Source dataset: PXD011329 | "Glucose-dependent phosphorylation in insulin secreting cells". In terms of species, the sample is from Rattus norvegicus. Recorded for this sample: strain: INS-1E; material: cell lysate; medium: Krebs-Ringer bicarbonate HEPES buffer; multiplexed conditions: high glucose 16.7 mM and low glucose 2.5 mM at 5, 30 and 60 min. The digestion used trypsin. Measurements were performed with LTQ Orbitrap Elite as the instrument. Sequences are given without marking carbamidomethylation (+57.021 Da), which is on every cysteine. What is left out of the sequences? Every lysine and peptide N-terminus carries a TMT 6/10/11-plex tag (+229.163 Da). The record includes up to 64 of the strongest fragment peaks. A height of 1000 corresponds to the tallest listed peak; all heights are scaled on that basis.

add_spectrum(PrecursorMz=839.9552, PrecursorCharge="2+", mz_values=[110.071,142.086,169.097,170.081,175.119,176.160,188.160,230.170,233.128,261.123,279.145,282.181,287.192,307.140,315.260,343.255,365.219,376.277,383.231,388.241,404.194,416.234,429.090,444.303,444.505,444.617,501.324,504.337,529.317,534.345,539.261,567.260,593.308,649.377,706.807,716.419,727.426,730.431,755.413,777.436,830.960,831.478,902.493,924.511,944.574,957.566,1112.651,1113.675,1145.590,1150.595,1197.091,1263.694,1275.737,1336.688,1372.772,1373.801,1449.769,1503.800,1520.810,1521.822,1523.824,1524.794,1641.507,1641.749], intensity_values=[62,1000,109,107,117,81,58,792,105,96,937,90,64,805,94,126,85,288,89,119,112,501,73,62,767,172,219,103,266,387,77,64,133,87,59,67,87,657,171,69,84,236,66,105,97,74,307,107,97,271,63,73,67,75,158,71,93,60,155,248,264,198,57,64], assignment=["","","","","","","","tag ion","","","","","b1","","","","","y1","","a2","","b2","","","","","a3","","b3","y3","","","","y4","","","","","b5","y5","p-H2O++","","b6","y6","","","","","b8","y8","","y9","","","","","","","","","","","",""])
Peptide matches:
- GELPEFQDGTK (0.99)
Error: -1.2 ppm | Cleavages seen: 8 of 10 | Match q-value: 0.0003 | Protein: AH receptor-interacting protein (Aip, Q5FWY5)